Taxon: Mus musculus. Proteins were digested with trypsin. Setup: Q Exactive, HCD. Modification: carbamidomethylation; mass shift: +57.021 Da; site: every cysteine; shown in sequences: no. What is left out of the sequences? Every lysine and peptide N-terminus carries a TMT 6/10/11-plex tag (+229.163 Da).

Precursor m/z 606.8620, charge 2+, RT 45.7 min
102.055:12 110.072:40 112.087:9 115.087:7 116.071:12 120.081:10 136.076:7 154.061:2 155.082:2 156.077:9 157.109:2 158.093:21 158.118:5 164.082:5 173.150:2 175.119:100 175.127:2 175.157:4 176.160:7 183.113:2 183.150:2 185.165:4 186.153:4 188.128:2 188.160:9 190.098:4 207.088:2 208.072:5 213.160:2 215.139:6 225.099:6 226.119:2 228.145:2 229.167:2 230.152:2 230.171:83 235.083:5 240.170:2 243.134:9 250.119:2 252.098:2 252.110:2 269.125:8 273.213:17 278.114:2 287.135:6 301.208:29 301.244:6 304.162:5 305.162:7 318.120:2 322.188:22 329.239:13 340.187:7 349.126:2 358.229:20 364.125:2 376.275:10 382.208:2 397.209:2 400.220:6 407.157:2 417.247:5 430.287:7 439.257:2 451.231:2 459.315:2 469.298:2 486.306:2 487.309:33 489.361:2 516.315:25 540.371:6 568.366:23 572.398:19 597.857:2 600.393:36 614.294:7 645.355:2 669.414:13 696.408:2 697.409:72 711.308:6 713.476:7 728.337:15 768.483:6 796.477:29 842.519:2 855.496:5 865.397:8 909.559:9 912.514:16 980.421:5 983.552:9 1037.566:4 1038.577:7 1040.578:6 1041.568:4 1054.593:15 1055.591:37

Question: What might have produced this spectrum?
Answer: AGPLEVLER - 99%

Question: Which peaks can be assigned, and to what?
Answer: 102.06 is Imm-E, 112.09 is Imm-R-NH3, 157.11 is y_1-H2O, 158.09 is y_1-NH3, 175.12 is y_1, 230.17 is tag ion, 273.21 is a_1, 287.14 is y_2-NH3, 301.21 is b_1, 304.16 is y_2, 340.19 is internal PLE, 358.23 is b_2, 397.21 is internal GPLE, 400.22 is y_3-NH3, 417.25 is y_3, 439.26 is internal PLEV, 516.32 is y_4, 540.37 is a_4, 568.37 is b_4, 597.86 is precursor-H2O^2, 645.36 is y_5, 669.41 is a_5, 697.41 is b_5, 768.48 is a_6, 796.48 is b_6, 855.50 is y_7, 909.56 is b_7, 912.51 is y_8

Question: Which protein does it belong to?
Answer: Phostensin (Ppp1r18, Q8BQ30), residues 115 to 123.

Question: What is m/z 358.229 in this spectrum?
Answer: The signal at m/z 358.229 corresponds to b_2, namely the first 2 residues (AG), charge 1+.

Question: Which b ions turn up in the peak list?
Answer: b1, b2, b4, b5, b6 and b7.